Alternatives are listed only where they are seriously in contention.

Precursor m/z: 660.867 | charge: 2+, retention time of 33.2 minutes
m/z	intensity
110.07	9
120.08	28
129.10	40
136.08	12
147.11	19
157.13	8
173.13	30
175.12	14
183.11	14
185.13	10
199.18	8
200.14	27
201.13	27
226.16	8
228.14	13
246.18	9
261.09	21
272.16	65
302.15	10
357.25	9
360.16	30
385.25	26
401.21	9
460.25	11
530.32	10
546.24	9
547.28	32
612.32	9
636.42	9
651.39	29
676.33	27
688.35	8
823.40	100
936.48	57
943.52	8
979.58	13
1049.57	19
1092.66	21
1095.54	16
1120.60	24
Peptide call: SIALIFESPSTR, probability 0.99
Theoretical neutral mass: 1319.7085 Da
Share of listed intensity explained: 59%
Cleavages seen: 8 of 11
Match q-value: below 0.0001
Protein match: Ornithine carbamoyltransferase (argF, Q6LZS1)
Organism: Methanococcus maripaludis
Peak labels:
imm. F	120.08
internal IA-CO	157.13
a2	173.13
y1	175.12
b2-H2O	183.11
internal IA	185.13
b2	201.13
b3	272.16
a4	357.25
b4	385.25
y4	460.25
y5	547.28
y6	676.33
y7	823.40
y8	936.48
y9	1049.57
y10	1120.60

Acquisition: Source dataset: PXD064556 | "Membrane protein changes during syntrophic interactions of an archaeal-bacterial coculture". Organisms in this study: Nitratidesulfovibrio vulgaris str. Hildenborough and Methanococcus maripaludis S2. The sample: material: whole cells; medium: CCMA medium, anaerobic, 37 °C; time: stationary phase. The digestion used trypsin. Data were collected with HCD fragmentation on Orbitrap Exploris 480.